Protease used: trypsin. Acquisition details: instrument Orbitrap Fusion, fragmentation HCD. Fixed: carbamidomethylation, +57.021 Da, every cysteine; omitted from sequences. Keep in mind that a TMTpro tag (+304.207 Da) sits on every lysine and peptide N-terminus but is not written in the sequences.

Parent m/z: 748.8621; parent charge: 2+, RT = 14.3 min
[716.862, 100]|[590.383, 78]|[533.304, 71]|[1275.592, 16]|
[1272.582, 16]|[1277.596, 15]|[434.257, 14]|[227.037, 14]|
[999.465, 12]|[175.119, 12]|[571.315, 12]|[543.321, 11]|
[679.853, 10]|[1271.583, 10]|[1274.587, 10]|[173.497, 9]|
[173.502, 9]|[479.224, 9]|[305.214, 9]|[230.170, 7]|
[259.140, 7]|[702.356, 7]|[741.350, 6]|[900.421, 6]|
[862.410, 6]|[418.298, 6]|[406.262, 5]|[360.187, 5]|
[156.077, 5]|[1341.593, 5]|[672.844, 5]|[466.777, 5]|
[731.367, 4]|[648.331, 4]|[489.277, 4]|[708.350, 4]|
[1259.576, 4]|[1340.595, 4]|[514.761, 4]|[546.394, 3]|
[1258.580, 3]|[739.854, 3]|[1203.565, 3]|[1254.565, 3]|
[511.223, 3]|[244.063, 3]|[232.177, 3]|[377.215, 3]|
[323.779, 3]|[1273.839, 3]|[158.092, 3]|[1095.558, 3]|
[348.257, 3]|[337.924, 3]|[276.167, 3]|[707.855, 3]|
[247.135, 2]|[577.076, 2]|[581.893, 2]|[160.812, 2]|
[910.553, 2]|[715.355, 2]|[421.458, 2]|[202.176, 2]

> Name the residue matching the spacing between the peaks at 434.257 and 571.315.
The separation is 137.058, consistent with histidine (H) at residue mass 137.059.

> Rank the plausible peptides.
  EHMM[Oxidation]DGVTTR 95%

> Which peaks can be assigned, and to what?
m/z 158.09: y1-NH3
m/z 175.12: y1
m/z 259.14: y2-NH3
m/z 276.17: y2
m/z 305.21: intact tag
m/z 360.19: y3-NH3
m/z 377.22: y3
m/z 406.26: a1
m/z 434.26: b1
m/z 511.22: b6^2+
m/z 533.30: y5
m/z 543.32: a2
m/z 571.32: b2
m/z 648.33: y6
m/z 702.36: b3
m/z 716.86: prec-CH4SO^2+
m/z 731.37: y7-CH4SO
m/z 739.85: prec-H2O^2+
m/z 862.41: y8-CH4SO
m/z 900.42: b5-CH4SO
m/z 999.47: y9-CH4SO

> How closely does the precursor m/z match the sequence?
Compared with the calculated m/z (748.8615), the error amounts to +0.8 ppm.

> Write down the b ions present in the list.
b1, b2, b3 and b6.

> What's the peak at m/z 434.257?
The peak at m/z 434.257 is assigned to b1, which represents the first residue (E), charge 1+.

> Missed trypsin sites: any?
Zero missed sites.